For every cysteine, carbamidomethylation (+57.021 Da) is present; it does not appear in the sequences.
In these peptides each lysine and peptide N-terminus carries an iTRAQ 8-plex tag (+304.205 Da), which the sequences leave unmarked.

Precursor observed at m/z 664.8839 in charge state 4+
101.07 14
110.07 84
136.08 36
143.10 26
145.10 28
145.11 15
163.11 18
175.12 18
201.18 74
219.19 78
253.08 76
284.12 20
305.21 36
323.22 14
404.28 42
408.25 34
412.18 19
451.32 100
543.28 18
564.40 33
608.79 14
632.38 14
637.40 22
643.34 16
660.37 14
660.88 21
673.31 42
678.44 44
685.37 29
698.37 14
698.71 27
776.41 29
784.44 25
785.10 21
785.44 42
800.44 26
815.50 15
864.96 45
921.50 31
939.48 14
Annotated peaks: 451.32 (y1 +K), 564.40 (y2 +L), 678.44 (y3 +N), 815.50 (y4 +H), 408.25 (y4²⁺), 404.28 (b1 +V), 776.41 (b4 +QED), 939.48 (b5 +Y), 800.44 (b8²⁺ +IKD), 864.96 (b9²⁺ +E), 921.50 (b10²⁺ +L), 660.37 (b11³⁺ +H), 698.37 (b12³⁺ +N), 101.07 (imm(Q)), 110.07 (imm(H)), 136.08 (imm(Y)), 698.71 (b12³⁺+i)
Peptide: VQEDYIKDELHNLK [0.99]
Modifications: only the fixed ones
Formula: C98[13C]21H194N29[15N]3O35
Calculated monoisotopic mass: 2655.5000 Da
Intensity explained: 47%
Bonds covered: 9 of 13
Protein match: 26S protease regulatory subunit 6b (C7M84_010941, A0A423T2X3)
Organism: Penaeus vannamei
Precursor neutral mass: 2655.506 Da

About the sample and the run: Derived from Penaeus vannamei. Sample conditions: material: hepatopancreas; treatment: white spot syndrome virus infection; time: 12 h post infection. The digest was prepared with trypsin. Instrument for these spectra: Q Exactive HF.